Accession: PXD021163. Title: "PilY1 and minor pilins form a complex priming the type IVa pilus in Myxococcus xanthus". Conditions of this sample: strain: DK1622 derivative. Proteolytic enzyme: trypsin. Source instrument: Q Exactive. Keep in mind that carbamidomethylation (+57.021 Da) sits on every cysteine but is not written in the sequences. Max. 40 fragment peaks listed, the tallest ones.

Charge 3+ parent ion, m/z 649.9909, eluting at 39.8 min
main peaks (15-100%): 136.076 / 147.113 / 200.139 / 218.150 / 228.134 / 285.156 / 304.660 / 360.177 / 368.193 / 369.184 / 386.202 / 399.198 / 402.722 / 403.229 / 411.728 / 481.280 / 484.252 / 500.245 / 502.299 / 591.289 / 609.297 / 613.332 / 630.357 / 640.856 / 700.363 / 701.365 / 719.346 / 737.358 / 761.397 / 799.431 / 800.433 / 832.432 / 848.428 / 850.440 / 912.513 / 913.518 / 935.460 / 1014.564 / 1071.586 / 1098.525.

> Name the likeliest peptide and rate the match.
#1 EDKVHQIYSSMQVGQAK | very high, 99%

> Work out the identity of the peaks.
imm. Y = 136.076 | y1 = 147.113 | y2-H2O = 200.139 | y2 = 218.150 | b6-H2O²⁺ = 360.177 | b6²⁺ = 369.184 | y4-NH3 = 386.202 | y4 = 403.229 | y5 = 502.299 | b5-H2O = 591.289 | b5 = 609.297 | y6-NH3 = 613.332 | y6 = 630.357 | b6-H2O = 719.346 | b6 = 737.358 | y7 = 761.397 | b7-H2O = 832.432 | y8 = 848.428 | b7 = 850.440 | y9 = 935.460 | y10 = 1098.525
Looks chimeric with: GGIGTIVTVTHDK/2 at m/z 649.36, with b3 = 228.134 | b4 = 285.156 | y3 = 399.198 | y4 = 500.245 | y6 = 700.363 | y7 = 799.431 | y8 = 912.513